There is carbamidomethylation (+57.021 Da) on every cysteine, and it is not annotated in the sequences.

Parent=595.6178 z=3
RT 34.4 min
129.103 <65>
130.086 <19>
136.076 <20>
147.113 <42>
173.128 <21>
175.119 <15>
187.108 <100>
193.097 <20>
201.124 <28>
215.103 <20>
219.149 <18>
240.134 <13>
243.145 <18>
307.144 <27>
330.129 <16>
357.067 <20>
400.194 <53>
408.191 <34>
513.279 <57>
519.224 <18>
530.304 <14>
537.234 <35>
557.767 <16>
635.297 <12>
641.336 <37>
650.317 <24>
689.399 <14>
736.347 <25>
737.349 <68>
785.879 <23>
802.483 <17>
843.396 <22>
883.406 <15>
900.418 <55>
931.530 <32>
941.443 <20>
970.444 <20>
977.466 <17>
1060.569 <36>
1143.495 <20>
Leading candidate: RQDIKSDGFSIETCK picked at isotope +1, probability 90%
Mods: only the fixed ones | Calculated monoisotopic mass: 1782.8570 Da | Intensity explained: 42% | Backbone bonds with an ion: 10 of 14 | Organism: Homo sapiens | Precursor neutral mass: 1783.832 Da (M+1 peak)
Marked peaks: y1-H2O = 129.103 | y1-NH3 = 130.086 | y1 = 147.113 | y2 = 307.144 | b3 = 400.194 | y3 = 408.191 | b4 = 513.279 | y4-H2O = 519.224 | y4 = 537.234 | y5 = 650.317 | y6 = 737.349 | y8 = 941.443 | y10 = 1143.495

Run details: The material is from Homo sapiens. Sample details: strain: primary adipose-derived stem cells; medium: StemPro E8 serum- and albumin-free medium; time: 24 h preconditioning; method: nanoUPLC C18 reversed phase, Q Exactive Plus, positive mode, label-free. Proteins were cut into peptides with trypsin. Fragmentation used: HCD.